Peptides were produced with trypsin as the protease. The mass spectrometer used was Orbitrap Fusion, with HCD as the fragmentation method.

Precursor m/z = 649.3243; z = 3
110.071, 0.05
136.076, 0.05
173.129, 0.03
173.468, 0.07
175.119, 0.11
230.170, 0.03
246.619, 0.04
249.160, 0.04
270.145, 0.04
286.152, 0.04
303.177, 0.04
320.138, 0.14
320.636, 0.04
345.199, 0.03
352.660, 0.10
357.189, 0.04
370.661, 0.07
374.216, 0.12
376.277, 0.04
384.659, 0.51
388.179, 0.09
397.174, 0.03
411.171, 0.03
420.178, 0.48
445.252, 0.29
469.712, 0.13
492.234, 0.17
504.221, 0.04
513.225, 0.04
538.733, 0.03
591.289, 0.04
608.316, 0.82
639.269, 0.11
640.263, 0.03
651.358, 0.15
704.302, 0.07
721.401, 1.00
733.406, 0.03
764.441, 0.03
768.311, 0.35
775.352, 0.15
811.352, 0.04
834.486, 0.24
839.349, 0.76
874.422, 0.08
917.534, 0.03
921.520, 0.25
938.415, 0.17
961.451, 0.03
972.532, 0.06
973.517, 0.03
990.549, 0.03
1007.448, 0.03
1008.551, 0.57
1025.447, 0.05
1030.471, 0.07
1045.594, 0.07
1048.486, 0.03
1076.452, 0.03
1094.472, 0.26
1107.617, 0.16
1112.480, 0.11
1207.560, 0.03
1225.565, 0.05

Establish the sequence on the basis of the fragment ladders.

The precursor, m/z 649.3243 with charge state 3+, has neutral mass 1944.951 Da.

y-ion ladder, read starting at the C-terminus, from H2O plus a proton (19.018):
y1 175.119: +156.101 = R
y2 303.177: +128.058 = Q
y3 374.216: +71.039 = A
y4 445.252: +71.036 = A
y5 608.316: +163.064 = Y
y6 721.401: +113.085 = L/I
y7 834.486: +113.085 = L/I
y8 921.520: +87.034 = S
y9 1008.551: +87.031 = S
y10 1107.617: +99.066 = V
Going from the last y ion to the whole peptide (MH+): 838.34 = a stretch of undetermined residues

b series, N-terminal end first, starting from the mass of a proton (1.007):
b1 345.199: +344.192 = D with the terminal +229.16
b2 492.234: +147.035 = M(+15.99)
b3 639.269: +147.035 = M(+15.99)
b4 768.311: +129.042 = E
b5 839.349: +71.038 = A
b6 938.415: +99.066 = V
b7 1025.447: +87.032 = S
b8 1112.480: +87.033 = S
b9 1225.565: +113.085 = L/I

Match: (+229.16)-DM(+15.99)M(+15.99)EAVSSIIYAAQR, calculated mass 1944.949 Da. The masses do not tell L from I, so that choice is not read from the ladders.

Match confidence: 0.99
Peak labels: 136.076 is immonium Y, 175.119 is y1, 230.170 is cleaved tag, 286.152 is y2-NH3, 303.177 is y2, 345.199 is b1, 357.189 is y3-NH3, 374.216 is y3, 445.252 is y4, 492.234 is b2, 591.289 is y5-NH3, 608.316 is y5, 639.269 is b3, 721.401 is y6, 768.311 is b4, 775.352 is b5-CH4SO, 811.352 is a5, 834.486 is y7, 839.349 is b5, 874.422 is b6-CH4SO, 921.520 is y8, 938.415 is b6, 961.451 is b7-CH4SO, 1007.448 is b7-H2O, 1008.551 is y9, 1025.447 is b7, 1048.486 is b8-CH4SO, 1094.472 is b8-H2O, 1107.617 is y10, 1112.480 is b8, 1207.560 is b9-H2O, 1225.565 is b9